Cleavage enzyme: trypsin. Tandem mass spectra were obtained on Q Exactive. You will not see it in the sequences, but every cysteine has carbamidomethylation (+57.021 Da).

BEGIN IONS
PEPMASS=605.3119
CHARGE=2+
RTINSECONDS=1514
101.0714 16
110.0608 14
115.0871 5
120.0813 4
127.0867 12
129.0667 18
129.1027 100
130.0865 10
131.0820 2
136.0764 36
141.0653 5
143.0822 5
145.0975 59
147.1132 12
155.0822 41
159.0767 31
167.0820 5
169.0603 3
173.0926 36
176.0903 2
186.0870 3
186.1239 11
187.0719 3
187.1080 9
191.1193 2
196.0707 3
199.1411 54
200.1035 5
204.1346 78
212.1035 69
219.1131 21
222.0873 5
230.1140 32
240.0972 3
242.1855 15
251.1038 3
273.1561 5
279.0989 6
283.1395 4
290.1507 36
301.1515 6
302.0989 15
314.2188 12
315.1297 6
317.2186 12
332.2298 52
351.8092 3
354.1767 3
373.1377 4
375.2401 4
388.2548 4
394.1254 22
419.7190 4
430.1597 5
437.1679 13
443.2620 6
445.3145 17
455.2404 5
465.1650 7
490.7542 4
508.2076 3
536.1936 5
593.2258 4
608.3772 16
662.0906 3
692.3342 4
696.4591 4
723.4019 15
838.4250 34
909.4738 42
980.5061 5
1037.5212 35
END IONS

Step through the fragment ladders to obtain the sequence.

At charge 2+, a precursor m/z of 605.3119 gives a neutral mass of 1208.609 Da.

y ions in order from the C-terminus, measured from water plus a proton (19.018):
y1 147.1132: +128.0954 = K
y2 204.1346: +57.0214 = G
y3 332.2298: +128.0952 = K
y4 445.3145: +113.0847 = L/I
y5 608.3772: +163.0627 = Y
y6 723.4019: +115.0247 = D
y7 838.4250: +115.0231 = D
y8 909.4738: +71.0488 = A
y9 980.5061: +71.0323 = A
y10 1037.5212: +57.0151 = G
Remainder from the last y ion to MH+: 172.10 = a gap consistent with A + T

b-ion ladder, read starting at the N-terminus, from a single proton (1.007):
b2 173.0926: +172.0853 = a gap consistent with A + T
b3 230.1140: +57.0214 = G
b4 301.1515: +71.0375 = A

These steps get as far as {172.0853}GAADDYLKGK, leaving the gaps open. L is written for L/I.

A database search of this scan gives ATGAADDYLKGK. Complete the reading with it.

Gap 172.0853 -> AT (172.085)
Calculated mass 1208.604 Da; observed 1208.609 Da.

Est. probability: 99%
Identified fragments:
101.0714 int. GA-CO
115.0871 int. AA-CO
129.0667 int. GA
129.1027 y_1-H2O
130.0865 y_1-NH3
131.0820 int. TG-CO
136.0764 imm. Y
141.0653 int. TG-H2O
143.0822 int. AA
145.0975 a_2
147.1132 y_1
155.0822 b_2-H2O
159.0767 int. TG
173.0926 b_2
186.1239 y_2-H2O
187.0719 int. AD
187.1080 y_2-NH3
200.1035 int. GAA
204.1346 y_2
212.1035 b_3-H2O
230.1140 b_3
242.1855 int. LK
251.1038 int. DY-CO
273.1561 a_4
279.0989 int. DY
283.1395 b_4-H2O
301.1515 b_4
302.0989 int. ADD
314.2188 y_3-H2O
315.1297 int. GAAD
332.2298 y_3
354.1767 b_5-H2O
373.1377 int. AADD
394.1254 int. DDY
419.7190 y_7²⁺
445.3145 y_4
455.2404 y_8²⁺
465.1650 int. ADDY
490.7542 y_9²⁺
608.3772 y_5
723.4019 y_6
838.4250 y_7
909.4738 y_8
980.5061 y_9
1037.5212 y_10